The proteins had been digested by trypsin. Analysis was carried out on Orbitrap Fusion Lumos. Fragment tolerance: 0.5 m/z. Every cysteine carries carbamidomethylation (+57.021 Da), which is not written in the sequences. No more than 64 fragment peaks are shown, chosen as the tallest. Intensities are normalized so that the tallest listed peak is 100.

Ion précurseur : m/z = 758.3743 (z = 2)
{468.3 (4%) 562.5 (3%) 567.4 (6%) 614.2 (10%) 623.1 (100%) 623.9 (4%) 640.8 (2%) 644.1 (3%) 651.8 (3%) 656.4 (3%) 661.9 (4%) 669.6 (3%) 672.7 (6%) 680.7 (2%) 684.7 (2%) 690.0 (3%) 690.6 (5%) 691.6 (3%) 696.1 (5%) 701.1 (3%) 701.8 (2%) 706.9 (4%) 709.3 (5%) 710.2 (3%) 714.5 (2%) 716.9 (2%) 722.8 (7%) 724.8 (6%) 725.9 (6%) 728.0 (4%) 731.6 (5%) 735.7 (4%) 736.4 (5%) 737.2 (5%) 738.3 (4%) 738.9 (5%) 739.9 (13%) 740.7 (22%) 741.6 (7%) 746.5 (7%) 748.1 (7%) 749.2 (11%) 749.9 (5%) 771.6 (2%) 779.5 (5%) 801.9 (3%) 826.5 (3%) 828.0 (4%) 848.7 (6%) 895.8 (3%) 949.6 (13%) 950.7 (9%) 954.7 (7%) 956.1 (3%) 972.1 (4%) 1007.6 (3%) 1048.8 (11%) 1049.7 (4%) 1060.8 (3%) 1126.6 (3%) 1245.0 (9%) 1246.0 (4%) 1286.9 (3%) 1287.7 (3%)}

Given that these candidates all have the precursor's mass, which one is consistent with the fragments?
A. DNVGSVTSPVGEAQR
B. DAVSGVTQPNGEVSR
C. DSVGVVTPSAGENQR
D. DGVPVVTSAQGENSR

(D)
b and y ions matched in the spectrum: 4 for A, 1 for B, 1 for C and 13 for D.

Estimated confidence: 99%
Peak assignments: y(12)++ at 623.1, y(9) at 949.6, y(10) at 1048.8, precursor-H2O++ at 749.2, y(12)-H2O++ at 614.2, y(9) M+1 at 950.7, y(12) at 1245.0, b(10) at 954.7, y(8) at 848.7, b(6) at 567.4, y(6) at 690.6, b(5) at 468.3, y(12) M+1 at 1246.0, y(10) M+1 at 1049.7, y(5) at 562.5, b(9) at 826.5